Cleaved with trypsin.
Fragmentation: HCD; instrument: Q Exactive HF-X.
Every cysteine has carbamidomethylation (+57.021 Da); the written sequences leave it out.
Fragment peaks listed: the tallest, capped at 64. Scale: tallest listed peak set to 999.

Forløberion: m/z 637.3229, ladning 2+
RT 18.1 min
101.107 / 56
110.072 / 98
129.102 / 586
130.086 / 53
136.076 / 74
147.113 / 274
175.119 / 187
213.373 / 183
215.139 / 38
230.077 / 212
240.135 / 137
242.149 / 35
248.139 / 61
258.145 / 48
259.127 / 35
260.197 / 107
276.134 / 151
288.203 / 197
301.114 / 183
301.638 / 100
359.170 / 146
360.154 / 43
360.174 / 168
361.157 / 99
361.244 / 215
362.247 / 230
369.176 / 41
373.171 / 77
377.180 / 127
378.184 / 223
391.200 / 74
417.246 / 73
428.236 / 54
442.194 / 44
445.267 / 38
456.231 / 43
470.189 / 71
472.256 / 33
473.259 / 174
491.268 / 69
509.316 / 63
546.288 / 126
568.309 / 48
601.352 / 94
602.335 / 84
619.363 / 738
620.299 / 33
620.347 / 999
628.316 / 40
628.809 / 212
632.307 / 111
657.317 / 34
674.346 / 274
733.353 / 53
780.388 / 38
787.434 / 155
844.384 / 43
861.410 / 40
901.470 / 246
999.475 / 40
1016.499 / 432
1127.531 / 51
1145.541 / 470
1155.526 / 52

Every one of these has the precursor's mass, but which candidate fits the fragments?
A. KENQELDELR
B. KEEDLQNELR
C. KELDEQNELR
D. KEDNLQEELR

Answer: D
How many b and y ions does each candidate match? 6 for A, 6 for B, 6 for C and 11 for D.

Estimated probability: 99%
Assigned peaks: y1 +R at 175.119 | y2 +L at 288.203 | y3 +E at 417.246 | y4 +E at 546.288 | y5 +Q at 674.346 | y6 +L at 787.434 | y7 +N at 901.470 | y8 +D at 1016.499 | y9 +E at 1145.541 | b2 +KE at 258.145 | b3 +D at 373.171 | y5-17 at 657.317 | y8-17 at 999.475 | y9-18 at 1127.531 | b2-18 at 240.135 | b4-17 at 470.189 | a1 at 101.107 | prec-18(2+) at 628.316 | prec-17(2+) at 628.809